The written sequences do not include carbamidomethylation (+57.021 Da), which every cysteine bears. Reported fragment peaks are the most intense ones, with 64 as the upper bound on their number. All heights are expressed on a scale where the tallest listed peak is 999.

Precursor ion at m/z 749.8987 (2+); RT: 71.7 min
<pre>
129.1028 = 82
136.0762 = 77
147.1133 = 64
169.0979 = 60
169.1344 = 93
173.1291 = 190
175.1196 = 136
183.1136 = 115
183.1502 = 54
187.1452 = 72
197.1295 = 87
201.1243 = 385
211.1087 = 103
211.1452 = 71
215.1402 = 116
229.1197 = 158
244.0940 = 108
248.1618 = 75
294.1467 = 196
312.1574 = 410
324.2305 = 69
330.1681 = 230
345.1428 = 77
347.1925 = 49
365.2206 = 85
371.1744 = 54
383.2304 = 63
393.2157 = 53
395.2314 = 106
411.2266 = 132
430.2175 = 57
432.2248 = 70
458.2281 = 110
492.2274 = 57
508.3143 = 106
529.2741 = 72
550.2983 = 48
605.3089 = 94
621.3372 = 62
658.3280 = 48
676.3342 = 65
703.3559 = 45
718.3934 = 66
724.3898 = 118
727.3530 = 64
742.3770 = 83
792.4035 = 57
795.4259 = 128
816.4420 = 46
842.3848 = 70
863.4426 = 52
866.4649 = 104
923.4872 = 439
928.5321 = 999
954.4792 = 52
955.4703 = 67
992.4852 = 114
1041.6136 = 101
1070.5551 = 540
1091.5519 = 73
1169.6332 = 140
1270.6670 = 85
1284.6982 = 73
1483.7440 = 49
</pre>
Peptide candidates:
  EVTVFGAASELFTK	confident
Molecular formula: C69H107N15O22; Theoretical neutral mass: 1497.7715 Da; Share of listed intensity explained: 43%; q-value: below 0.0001; From protein: Hydroxymethylglutaryl-CoA lyase, mitochondrial (HMGCL, A0A6J2BRC8); Order not fixed by the main ion series: E1-V2, S9-E10
Annotation:
y1: 147.11
y2: 248.16
y3: 395.23
y4: 508.31
y6: 724.39
y7: 795.43
y8: 866.46
y9: 923.49
y10: 1070.56
y11: 1169.63
y12: 1270.67
b2: 229.12
b3: 330.17
y1-H2O: 129.10
b2-H2O: 211.11
b3-H2O: 312.16
b4-H2O: 411.23
a2: 201.12

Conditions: Source organism: Zalophus californianus. Enzyme used for proteolysis: trypsin. Tandem mass spectra were obtained on Orbitrap Fusion Lumos.